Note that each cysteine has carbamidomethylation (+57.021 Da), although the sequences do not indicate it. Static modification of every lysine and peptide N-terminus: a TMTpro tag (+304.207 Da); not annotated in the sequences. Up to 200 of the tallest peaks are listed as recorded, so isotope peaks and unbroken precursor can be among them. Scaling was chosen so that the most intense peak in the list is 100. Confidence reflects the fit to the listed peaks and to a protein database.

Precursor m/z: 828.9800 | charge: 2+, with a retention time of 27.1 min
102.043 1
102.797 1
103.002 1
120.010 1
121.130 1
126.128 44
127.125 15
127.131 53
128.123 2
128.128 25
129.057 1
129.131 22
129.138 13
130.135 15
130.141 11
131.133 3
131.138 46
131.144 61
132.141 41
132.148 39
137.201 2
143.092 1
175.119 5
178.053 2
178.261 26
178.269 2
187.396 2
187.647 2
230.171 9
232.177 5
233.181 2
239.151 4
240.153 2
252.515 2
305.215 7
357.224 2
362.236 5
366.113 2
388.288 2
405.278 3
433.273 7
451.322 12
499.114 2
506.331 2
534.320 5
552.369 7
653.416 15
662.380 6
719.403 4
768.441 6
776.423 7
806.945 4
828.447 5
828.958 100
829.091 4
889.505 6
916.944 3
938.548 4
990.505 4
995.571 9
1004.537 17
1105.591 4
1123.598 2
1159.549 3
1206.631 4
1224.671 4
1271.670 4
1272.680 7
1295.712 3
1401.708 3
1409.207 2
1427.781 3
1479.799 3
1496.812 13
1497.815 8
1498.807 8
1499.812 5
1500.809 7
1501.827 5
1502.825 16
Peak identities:
- reporter ion, 126.13
- reporter ion, 127.13
- reporter ion, 127.13
- reporter ion, 128.12
- reporter ion, 128.13
- reporter ion, 129.13
- reporter ion, 129.14
- reporter ion, 130.14
- reporter ion, 130.14
- reporter ion, 131.13
- reporter ion, 131.14
- reporter ion, 131.14
- reporter ion, 132.14
- reporter ion, 132.15
- tag ion, 305.22
- b1, 362.24
- a2, 405.28
- b2, 433.27
- y1, 451.32
- a3, 506.33
- b3, 534.32
- y2, 552.37
- y3, 653.42
- b4, 662.38
- b5, 719.40
- y4, 768.44
- b6, 776.42
- b7, 889.51
- y6, 938.55
- y7, 995.57
- b8, 1004.54
- b9, 1105.59
- b10, 1206.63
- y9, 1224.67
- y10, 1295.71
Leading candidate: GATQGGLDTTK
Confidence: good
Elemental formula: C58[13C]14H123N15[15N]4O24
Explained intensity: 64%
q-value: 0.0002
Protein match: Perilipin-4 (Plin4, O88492)
Stretches of unproven order: none

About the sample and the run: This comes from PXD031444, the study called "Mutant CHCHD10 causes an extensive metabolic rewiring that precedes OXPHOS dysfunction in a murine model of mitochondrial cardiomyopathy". Sampled organism(s): Mus musculus. Cleaved with trypsin. Mass spectrometer Orbitrap Fusion Lumos, fragmentation HCD.